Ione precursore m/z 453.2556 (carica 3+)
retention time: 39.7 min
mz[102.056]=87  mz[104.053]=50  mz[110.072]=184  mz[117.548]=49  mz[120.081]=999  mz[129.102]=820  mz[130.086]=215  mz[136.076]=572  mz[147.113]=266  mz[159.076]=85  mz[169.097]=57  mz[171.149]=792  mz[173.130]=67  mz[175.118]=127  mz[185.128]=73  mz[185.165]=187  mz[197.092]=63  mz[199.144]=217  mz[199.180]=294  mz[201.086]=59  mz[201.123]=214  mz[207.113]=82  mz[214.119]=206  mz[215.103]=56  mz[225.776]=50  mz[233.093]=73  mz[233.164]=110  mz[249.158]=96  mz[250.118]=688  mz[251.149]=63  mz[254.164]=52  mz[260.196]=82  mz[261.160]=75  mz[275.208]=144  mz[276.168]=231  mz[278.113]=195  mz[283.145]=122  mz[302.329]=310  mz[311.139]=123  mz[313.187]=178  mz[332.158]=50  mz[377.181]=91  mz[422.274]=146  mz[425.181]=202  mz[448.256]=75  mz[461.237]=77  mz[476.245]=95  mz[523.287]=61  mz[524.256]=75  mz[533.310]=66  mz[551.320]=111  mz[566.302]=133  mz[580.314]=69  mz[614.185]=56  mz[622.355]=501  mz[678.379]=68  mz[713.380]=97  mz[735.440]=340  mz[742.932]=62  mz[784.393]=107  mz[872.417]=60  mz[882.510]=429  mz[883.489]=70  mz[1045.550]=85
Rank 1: VVNYFIAEFKK
Confidence in the match: 0.99
Mods: none; Theoretical neutral mass: 1356.7442 Da; Mass error: +0.6 ppm; Explained intensity: 71%; Source protein: Cytosolic HSP70 (QR46_4664, A0A132NNL3); Measured neutral mass: 1356.745 Da
Fragment annotation: 102.056 imm(E), 120.081 imm(F), 129.102 y1-H2O+, 130.086 y1-NH3+, 136.076 imm(Y), 147.113 y1+, 171.149 a2+, 185.128 int IA, 199.144 b2+, 201.086 int AE, 214.119 int VN, 233.164 int FI-CO, 250.118 int NY-CO, 261.160 int FI, 275.208 y2+, 278.113 int NY, 283.145 int YF-CO, 311.139 int YF, 313.187 b3+, 377.181 int VNY, 422.274 y3+, 425.181 int NYF, 448.256 a4+, 461.237 int FIAE, 476.245 b4+, 523.287 y8++, 533.310 y4-H2O+, 551.320 y4+, 580.314 y9++, 622.355 y5+, 735.440 y6+, 882.510 y7+

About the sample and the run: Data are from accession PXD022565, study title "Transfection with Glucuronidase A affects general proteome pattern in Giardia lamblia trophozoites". Organism of origin: Giardia duodenalis assemblage B. Sample conditions: strain: WBC6; material: trophozoites; genotype: wild type (untransfected); medium: modified TYI-S-33. Proteins were digested with trypsin. Instrument = Q Exactive HF; fragmentation = HCD.